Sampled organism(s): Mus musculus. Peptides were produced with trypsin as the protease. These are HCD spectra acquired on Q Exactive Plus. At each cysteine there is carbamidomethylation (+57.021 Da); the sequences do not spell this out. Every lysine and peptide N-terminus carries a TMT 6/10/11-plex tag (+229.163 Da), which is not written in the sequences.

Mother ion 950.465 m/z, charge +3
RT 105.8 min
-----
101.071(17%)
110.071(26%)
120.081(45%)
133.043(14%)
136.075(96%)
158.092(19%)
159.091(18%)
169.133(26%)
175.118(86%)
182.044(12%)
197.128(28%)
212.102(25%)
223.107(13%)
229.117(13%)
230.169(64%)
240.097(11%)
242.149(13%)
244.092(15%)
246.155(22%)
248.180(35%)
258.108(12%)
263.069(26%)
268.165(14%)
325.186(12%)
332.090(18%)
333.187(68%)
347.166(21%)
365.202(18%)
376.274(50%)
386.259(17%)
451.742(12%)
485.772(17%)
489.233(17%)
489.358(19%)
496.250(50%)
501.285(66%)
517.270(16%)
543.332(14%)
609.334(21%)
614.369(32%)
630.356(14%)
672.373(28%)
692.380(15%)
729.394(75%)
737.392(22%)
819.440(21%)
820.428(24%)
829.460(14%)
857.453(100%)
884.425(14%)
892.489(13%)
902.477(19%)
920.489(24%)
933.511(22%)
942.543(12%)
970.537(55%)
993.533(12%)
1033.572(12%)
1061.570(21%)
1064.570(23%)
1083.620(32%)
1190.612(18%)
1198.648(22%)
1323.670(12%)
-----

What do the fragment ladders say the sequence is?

Given a precursor m/z of 950.465 and a charge of 3+, the neutral mass equals 2848.373 Da.

With water plus a proton (19.018) as the starting point, the y ladder from the C-terminus reads:
y1 175.118: +156.100 = R
y2 246.155: +71.037 = A
y3 333.187: +87.032 = S
y4 496.250: +163.063 = Y
y5 609.334: +113.084 = L/I
y6 737.392: +128.058 = Q
y7 884.425: +147.033 = M(+15.99)
Between the last y ion and the whole peptide (MH+): 1964.96 = an unread stretch

The b series goes from the N-terminus, and its starting value is a proton (1.007):
b ion 386.259: +385.252 = a gap, perhaps R, or G + V, after taking off the terminal +229.16
b ion 501.285: +115.026 = D
b ion 614.369: +113.084 = L/I
b ion 729.394: +115.025 = D
b ion 857.453: +128.059 = Q
b ion 970.537: +113.084 = L/I
b ion 1083.620: +113.083 = L/I
b ion 1198.648: +115.028 = D

Between the cleavages of b 1198.648 and y 884.425, by the precursor mass: 767.31 = an unread stretch

Combined: [385.252]DLDQLLD[767.31]M(+15.99)QLYSAR. These steps give only the mass of each gap. Each L may be isoleucine.

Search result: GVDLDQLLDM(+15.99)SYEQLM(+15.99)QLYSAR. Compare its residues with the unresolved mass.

Gap 385.252 -> (+229.16)-GV (385.253)
Gap 767.31 -> M(+15.99)SYEQL (767.316)
Peptide mass: 2848.383 Da (calculated).

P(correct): 0.99
Peak identities: 101.071 Imm-Q, 136.075 Imm-Y, 158.092 y1-NH3, 175.118 y1, 229.117 int(DL), 230.169 cleaved tag, 240.097 int(EQ-H2O), 242.149 int(QL), 244.092 int(DQ), 246.155 y2, 258.108 int(EQ), 263.069 int(DM(+15.99)), 333.187 y3, 386.259 b2, 489.233 int(LLDM(+15.99)), 496.250 y4, 501.285 b3, 609.334 y5, 614.369 b4, 729.394 b5, 737.392 y6, 820.428 y7-CH4SO, 829.460 a6, 857.453 b6, 884.425 y7, 933.511 y8-CH4SO, 942.543 a7, 970.537 b7, 1061.570 y9-CH4SO, 1083.620 b8, 1190.612 y10-CH4SO, 1198.648 b9